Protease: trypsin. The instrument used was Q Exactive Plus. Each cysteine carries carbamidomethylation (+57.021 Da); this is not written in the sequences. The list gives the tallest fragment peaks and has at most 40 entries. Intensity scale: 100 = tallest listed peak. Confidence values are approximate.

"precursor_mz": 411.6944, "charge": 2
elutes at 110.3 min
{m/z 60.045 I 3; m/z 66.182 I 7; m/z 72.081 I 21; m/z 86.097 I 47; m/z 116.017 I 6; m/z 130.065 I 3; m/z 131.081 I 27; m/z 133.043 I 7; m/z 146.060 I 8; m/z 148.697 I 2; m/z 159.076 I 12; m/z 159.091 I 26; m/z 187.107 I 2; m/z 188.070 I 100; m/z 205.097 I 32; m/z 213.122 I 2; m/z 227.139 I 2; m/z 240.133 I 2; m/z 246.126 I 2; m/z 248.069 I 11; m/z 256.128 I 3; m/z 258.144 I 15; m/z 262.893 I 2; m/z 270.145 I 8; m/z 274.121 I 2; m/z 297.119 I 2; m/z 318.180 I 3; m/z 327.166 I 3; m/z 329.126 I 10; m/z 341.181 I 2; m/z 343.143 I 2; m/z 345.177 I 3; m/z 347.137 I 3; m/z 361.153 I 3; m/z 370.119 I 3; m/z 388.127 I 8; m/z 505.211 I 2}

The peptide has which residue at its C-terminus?
W (tryptophan).

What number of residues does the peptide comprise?
A total of 7 residues.

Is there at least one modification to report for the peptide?
No, none to report.

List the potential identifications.
SAVSCLW (prob. 95%)

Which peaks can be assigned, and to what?
60.05: a(1)+
72.08: V immonium
86.10: L/I immonium
131.08: a(2)+
133.04: C(cam) immonium
159.08: b(2)+
159.09: W immonium
187.11: internal-VS
205.10: y(1)+
240.13: b(3)-H2O+
246.13: internal-CL-CO
248.07: internal-SC
258.14: b(3)+
274.12: internal-CL
318.18: y(2)+
327.17: b(4)-H2O+
329.13: internal-VSC-H2O
343.14: internal-SCL-H2O
345.18: b(4)+
347.14: internal-VSC
361.15: internal-SCL
505.21: b(5)+

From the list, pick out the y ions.
y1 and y2.

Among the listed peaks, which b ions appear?
b2, b3, b4 and b5.